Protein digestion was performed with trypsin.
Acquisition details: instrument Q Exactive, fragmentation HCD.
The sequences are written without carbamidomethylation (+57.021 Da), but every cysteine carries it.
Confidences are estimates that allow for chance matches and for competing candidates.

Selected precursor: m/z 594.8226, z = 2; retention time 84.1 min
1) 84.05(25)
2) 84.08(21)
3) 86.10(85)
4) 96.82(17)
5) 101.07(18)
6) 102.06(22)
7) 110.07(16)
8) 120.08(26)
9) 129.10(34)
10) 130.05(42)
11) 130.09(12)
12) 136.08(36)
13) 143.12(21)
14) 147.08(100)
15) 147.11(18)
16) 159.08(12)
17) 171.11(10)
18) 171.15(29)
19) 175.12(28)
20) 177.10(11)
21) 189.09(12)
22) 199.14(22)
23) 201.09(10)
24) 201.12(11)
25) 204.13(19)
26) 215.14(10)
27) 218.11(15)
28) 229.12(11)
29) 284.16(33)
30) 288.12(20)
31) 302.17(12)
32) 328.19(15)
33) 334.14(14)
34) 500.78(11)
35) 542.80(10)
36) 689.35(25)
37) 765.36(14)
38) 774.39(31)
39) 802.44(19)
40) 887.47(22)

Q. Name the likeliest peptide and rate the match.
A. STLLGHQTFGK (confidence 99%)

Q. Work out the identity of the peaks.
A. {"84.05": "Q-NH3 immonium", "84.08": "K-NH3 immonium", "86.10": "L/I immonium", "101.07": "Q immonium", "110.07": "H immonium", "120.08": "F immonium", "129.10": "y1-H2O", "130.09": "y1-NH3", "147.11": "y1", "189.09": "b2", "204.13": "y2", "284.16": "b3-H2O", "302.17": "b3", "500.78": "y9++", "774.39": "y7", "887.47": "y8"}

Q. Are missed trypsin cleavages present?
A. Zero missed sites.